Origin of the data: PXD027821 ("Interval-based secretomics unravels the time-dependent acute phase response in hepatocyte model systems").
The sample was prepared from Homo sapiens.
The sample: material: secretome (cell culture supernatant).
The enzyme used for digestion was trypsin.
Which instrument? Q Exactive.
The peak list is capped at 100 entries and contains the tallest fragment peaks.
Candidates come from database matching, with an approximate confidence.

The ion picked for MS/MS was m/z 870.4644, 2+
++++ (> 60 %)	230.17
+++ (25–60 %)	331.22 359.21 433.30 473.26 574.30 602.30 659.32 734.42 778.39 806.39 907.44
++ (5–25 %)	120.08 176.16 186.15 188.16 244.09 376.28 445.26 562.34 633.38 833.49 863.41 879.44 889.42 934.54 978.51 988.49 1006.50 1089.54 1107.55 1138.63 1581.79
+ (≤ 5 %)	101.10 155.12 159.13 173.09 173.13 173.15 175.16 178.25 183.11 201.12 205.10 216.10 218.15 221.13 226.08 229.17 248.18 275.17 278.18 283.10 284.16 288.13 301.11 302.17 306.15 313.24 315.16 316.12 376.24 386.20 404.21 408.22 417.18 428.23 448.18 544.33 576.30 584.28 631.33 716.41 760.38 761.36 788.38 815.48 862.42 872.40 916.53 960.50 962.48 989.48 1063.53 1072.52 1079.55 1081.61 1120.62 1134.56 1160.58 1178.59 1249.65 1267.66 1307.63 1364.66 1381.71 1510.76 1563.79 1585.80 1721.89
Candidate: (+229.16)-ENEGFTVTAEGK(+229.16) (0.99)
Modified residues: a TMT 6/10/11-plex tag on the N-terminus and a TMT 6/10/11-plex tag on K12
Chemical formula: C70[13C]8H124N16[15N]2O26
Calculated monoisotopic mass: 1738.9143 Da
Share of listed intensity explained: 85%
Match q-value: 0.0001
Labelled peaks: immonium F = 120.08, int TA = 173.09, int TV-28 = 173.13, int TV-18 = 183.11, int TV = 201.12, int GF = 205.10, int NE-28 = 216.10, int NE-18 = 226.08, whole tag = 230.17, int NE = 244.09, int NEG-18 = 283.10, int TVT-18 = 284.16, int GFT-18 = 288.13, int NEG = 301.11, int TVT = 302.17, int GFT = 306.15, a1 = 331.22, b1 = 359.21, y1 = 376.28, y2 = 433.30, a2 = 445.26, int NEGF = 448.18, b2 = 473.26, y3-18 = 544.33, y3 = 562.34, a3 = 574.30, b3-18 = 584.28, b3 = 602.30, a4 = 631.33, y4 = 633.38, b4 = 659.32, y5-18 = 716.41, y5 = 734.42, a5 = 778.39, b5-18 = 788.38, b5 = 806.39, y6-18 = 815.48, y6 = 833.49, a6 = 879.44, b6-18 = 889.42, b6 = 907.44, y7-18 = 916.53, y7 = 934.54, a7 = 978.51, b7-18 = 988.49, b7-17 = 989.48, b7 = 1006.50, a8 = 1079.55, y8 = 1081.61, b8-18 = 1089.54, b8 = 1107.55, y9-18 = 1120.62, y9 = 1138.63, b9-18 = 1160.58, b9 = 1178.59, y10 = 1267.66, b10 = 1307.63, b11 = 1364.66, y11 = 1381.71